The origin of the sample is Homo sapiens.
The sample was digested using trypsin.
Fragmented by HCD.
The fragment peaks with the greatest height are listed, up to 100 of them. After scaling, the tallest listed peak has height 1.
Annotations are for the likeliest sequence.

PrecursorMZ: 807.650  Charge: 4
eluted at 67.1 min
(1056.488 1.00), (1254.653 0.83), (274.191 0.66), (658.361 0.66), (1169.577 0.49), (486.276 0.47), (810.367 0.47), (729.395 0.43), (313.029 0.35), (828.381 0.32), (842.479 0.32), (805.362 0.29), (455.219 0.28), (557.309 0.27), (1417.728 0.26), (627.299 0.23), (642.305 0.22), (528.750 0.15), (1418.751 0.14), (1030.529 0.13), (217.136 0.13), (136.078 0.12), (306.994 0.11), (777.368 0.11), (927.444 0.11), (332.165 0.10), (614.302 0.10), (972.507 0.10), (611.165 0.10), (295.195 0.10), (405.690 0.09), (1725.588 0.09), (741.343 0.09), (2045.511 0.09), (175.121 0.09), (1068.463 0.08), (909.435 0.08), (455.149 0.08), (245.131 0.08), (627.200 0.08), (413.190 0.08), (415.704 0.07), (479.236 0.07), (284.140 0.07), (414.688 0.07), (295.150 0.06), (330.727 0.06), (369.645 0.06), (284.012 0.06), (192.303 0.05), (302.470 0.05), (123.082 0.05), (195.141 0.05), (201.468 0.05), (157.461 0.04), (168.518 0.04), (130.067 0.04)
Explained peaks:
175.121  y1 +R
274.191  y2 +V
486.276  y4 +PD
557.309  y5 +A
658.361  y6 +T
729.395  y7 +A
842.479  y8 +L
1254.653  y11 +PWE
1417.728  y12 +Y
627.299  b6
741.343  b8 +GG
828.381  b9 +S
414.688  b9^2
927.444  b10 +V
1056.488  b11 +E
528.750  b11^2
1169.577  b12 +I
810.367  b9-18
405.690  b9-18^2
909.435  b10-18
455.219  b10-18^2
217.136  internal PF-28
245.131  internal PF
284.140  internal PW
332.165  internal PFS
413.190  internal PWE
479.236  internal PFSF
642.305  internal PFSFY
805.362  internal PFSFYY
136.078  imm Y
Match: HLSASMGGSVEIPFSFYYPWELATAPDVR, probability 0.99
Explained intensity: 78%
From protein: Paired immunoglobulin-like type 2 receptor alpha (PILRA, Q9UKJ1)
Residues: 40-68
Protein's organism: Homo sapiens
Neutral mass: 3226.571 Da